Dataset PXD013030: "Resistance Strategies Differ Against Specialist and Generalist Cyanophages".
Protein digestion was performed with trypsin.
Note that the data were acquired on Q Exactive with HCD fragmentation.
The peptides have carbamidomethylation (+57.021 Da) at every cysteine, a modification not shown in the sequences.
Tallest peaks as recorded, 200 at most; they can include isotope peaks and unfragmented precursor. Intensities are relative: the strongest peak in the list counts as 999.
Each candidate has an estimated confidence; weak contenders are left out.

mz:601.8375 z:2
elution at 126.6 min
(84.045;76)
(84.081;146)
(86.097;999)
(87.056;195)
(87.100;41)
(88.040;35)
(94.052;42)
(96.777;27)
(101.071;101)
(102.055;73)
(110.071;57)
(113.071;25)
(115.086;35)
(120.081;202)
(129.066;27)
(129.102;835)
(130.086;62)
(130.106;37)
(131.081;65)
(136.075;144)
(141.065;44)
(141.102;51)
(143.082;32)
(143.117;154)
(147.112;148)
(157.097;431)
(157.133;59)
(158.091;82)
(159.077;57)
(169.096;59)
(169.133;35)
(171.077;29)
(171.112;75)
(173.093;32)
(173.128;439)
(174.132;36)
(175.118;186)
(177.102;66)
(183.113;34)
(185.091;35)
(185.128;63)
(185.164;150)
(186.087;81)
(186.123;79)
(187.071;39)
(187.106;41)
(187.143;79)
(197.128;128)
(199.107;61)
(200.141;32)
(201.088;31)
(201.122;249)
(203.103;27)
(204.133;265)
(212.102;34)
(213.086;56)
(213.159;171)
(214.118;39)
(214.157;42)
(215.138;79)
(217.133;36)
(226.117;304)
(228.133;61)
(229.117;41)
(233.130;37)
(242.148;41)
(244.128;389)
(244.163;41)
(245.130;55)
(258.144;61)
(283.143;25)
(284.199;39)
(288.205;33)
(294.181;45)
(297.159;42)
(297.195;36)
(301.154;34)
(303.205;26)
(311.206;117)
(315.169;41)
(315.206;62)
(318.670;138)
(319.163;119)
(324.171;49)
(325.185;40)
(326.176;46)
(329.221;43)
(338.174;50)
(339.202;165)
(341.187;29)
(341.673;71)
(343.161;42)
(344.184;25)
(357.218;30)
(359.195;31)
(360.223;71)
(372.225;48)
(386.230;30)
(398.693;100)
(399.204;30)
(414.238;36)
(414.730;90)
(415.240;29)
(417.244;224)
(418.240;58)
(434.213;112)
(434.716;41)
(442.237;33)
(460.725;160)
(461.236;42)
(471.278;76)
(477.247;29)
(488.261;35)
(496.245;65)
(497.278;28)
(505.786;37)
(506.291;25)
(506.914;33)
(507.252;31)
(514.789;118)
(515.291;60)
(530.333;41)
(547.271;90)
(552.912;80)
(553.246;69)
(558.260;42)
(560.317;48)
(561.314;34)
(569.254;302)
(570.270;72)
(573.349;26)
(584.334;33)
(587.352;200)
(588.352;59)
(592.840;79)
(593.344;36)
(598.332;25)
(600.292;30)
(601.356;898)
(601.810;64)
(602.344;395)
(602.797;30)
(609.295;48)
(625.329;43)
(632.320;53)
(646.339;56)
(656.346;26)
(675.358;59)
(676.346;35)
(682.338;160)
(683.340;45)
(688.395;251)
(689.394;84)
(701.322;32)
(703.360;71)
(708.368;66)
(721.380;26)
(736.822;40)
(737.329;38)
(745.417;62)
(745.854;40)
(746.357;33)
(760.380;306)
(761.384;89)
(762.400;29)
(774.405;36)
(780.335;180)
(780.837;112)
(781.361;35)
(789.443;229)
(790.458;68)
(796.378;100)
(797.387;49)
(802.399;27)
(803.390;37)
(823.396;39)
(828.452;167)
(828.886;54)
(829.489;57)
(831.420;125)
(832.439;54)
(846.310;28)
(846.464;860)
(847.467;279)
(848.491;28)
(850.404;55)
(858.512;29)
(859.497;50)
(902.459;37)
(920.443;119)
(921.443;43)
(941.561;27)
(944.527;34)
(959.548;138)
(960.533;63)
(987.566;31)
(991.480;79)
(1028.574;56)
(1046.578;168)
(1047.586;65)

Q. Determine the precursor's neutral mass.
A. Subtract 1.00728 from the m/z and multiply the result by 2: 1201.660 Da.

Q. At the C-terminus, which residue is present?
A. K, lysine.

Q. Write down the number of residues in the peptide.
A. Length: 14 residues.

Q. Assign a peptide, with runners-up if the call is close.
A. GVSLGTTGIGGVGK - almost certain, 99%

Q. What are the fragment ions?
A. 84.081 = Imm-K-NH3; 86.097 = Imm-L/I; 87.100 = Imm-L/I iso1; 129.102 = a2; 130.086 = y1-NH3; 130.106 = a2 iso1; 131.081 = int GT-CO; 141.065 = int GT-H2O; 143.117 = int LG-CO; 147.112 = y1; 157.097 = b2; 159.077 = int GT; 171.112 = int LG; 173.128 = int SL-CO; 174.132 = int SL-CO iso1; 183.113 = int SL-H2O; 185.091 = int TT-H2O; 186.123 = y2-H2O; 187.106 = y2-NH3; 201.122 = int SL; 203.103 = int TT; 204.133 = y2; 214.118 = int GGV; 226.117 = b3-H2O; 228.133 = int GIG; 244.128 = b3; 245.130 = b3 iso1; 258.144 = int SLG; 294.181 = y7^2; 303.205 = y3; 339.202 = b4-H2O; 360.223 = y4; 414.730 = y10-H2O^2; 417.244 = y5; 514.789 = y12-H2O^2; 515.291 = y12-H2O^2 iso1; 530.333 = y6; 587.352 = y7; 588.352 = y7 iso1; 688.395 = y8; 689.394 = y8 iso1; 789.443 = y9; 828.452 = y10-H2O; 846.464 = y10; 847.467 = y10 iso1; 959.548 = y11; 1028.574 = y12-H2O; 1046.578 = y12; 1047.586 = y12 iso1

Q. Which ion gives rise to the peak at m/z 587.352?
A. The signal at m/z 587.352 is annotated y7: the last 7 residues (GIGGVGK), charge 1+.

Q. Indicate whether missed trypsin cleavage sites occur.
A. No missed cleavages.

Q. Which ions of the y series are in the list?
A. y1, y2, y3, y4, y5, y6, y7, y8, y9, y10, y11 and y12.

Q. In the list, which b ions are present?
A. b2 and b3.